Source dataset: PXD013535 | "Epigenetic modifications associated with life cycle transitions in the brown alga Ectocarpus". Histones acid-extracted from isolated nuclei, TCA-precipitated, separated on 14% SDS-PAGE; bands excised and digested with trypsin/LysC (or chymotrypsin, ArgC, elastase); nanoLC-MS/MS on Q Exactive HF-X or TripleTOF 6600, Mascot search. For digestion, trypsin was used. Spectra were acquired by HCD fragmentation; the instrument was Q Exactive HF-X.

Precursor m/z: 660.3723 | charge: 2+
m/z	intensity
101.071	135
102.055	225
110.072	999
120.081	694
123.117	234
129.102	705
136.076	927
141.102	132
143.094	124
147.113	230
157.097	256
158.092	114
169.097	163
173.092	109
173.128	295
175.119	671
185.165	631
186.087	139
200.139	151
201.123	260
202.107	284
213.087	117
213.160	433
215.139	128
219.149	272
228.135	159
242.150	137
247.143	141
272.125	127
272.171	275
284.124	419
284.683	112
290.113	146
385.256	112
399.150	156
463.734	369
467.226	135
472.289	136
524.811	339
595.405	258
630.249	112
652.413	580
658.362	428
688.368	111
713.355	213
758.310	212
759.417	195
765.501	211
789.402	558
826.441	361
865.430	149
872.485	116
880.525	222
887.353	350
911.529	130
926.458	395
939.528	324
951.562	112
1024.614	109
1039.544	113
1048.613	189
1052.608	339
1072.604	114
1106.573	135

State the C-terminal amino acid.
Residue: arginine (R).

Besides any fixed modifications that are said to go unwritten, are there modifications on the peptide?
Modifications to report: none.

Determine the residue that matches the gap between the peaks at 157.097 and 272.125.
Difference 115.028, in line with aspartate (D) (residue mass 115.027).

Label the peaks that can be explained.
y1 = 175.119, y2 = 272.171, y3 = 385.256, y6 = 652.413, y7 = 765.501, y8 = 880.525, y9 = 951.562, y10 = 1048.613, y10++ = 524.811, b2 = 157.097, b3 = 272.125, y1-NH3 = 158.092, a2 = 129.102, internal-DPA = 284.124, internal-DPAD = 399.150

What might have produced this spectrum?
* GVDPADLGPILPR, high

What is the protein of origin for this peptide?
Pheophorbide a oxygenase, putative chloroplast (PAO2, D7FSH5), residues 434 to 446.

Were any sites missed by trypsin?
None present.

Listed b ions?
b2 and b3.

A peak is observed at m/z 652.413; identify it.
That peak, m/z 652.413, is y6: the last 6 residues (GPILPR), charge 1+.